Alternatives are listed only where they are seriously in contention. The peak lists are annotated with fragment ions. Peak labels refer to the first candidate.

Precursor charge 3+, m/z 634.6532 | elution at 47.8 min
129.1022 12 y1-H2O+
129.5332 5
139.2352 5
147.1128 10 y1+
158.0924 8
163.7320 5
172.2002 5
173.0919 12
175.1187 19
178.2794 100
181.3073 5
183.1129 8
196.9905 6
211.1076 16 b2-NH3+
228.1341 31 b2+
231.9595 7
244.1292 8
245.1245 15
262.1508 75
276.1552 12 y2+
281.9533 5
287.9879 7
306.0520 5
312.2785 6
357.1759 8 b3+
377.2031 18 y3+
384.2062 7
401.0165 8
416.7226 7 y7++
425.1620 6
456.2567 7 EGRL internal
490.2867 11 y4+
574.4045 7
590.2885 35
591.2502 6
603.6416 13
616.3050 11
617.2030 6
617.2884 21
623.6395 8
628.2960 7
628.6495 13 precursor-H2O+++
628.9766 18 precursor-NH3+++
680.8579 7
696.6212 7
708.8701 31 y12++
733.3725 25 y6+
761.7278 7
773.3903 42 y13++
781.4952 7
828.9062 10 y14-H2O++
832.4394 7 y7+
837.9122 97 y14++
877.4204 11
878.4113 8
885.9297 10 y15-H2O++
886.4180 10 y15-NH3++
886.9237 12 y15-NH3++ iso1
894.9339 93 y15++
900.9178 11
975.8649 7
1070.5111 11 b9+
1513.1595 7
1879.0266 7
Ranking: {"LNEEGRLEEVNEITEK": "99%"}
Molecular formula: C79H132N22O32; Precursor error: -0.0 ppm; Explained intensity: 50%; Bonds covered: 10 of 15; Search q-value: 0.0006; Protein's organism: Bacillus subtilis; Precursor neutral mass: 1900.938 Da

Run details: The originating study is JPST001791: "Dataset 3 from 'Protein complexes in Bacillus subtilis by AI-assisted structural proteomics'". Material from Bacillus subtilis subsp. subtilis str. 168 was analysed. Sample details: strain: 168; material: cells, soluble proteome; treatment: in-cell crosslinking with DSSO; extract: crosslinked peptides enriched by cation exchange and size exclusion chromatography. Proteins were cut into peptides with trypsin. The experiment used Orbitrap Fusion Lumos as its mass spectrometer.